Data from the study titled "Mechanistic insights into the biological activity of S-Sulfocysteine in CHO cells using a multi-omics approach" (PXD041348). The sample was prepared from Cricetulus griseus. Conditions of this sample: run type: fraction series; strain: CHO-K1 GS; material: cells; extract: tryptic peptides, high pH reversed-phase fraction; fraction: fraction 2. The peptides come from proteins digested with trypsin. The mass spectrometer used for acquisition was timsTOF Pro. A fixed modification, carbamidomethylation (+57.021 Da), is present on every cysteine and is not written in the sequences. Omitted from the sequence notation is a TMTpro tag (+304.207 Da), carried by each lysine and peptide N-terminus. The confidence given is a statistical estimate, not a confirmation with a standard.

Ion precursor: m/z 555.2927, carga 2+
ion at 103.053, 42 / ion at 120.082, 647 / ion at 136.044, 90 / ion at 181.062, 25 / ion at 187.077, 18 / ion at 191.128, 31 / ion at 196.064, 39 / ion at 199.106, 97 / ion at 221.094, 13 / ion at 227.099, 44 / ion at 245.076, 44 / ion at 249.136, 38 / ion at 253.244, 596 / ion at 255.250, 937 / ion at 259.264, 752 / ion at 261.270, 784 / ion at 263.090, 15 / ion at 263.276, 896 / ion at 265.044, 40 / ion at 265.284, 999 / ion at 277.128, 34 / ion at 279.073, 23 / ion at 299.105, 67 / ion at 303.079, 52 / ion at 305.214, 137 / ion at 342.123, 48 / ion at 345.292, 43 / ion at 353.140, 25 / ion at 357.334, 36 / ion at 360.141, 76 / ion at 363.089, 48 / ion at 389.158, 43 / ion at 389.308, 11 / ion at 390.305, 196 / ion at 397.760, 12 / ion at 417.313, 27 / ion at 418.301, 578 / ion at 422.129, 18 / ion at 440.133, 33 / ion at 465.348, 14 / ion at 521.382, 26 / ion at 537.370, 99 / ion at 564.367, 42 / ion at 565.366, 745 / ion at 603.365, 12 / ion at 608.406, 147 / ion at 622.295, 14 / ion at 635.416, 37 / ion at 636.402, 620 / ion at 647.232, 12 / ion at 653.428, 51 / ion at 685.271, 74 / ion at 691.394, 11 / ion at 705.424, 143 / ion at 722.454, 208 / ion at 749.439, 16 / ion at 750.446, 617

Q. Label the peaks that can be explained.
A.
| m/z | ion |
|---|---|
| 263.090 | y2 +ED |
| 360.141 | y3 +P |
| 418.301 | b1 +I |
| 565.366 | b2 +F |
| 636.402 | b3 +A |
| 750.446 | b4 +N |
| 245.076 | y2-H2O |
| 342.123 | y3-H2O |
| 390.305 | a1 |
| 537.370 | a2 |
| 608.406 | a3 |
| 722.454 | a4 |
| 120.082 | imm(F) |
| 305.214 | tag ion |

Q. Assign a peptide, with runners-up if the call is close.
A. IFANPED (good, 90%)

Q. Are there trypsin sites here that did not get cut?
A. Zero.

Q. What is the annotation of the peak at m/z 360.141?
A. The ion observed at m/z 360.141 is y3. It represents the last 3 residues (PED), charge 1+.

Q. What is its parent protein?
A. Microsomal glutathione S-transferase 1 (H671_8g19410, A0A061HWY0), residues 134 to 140 (other genes whose proteins hold it: 1).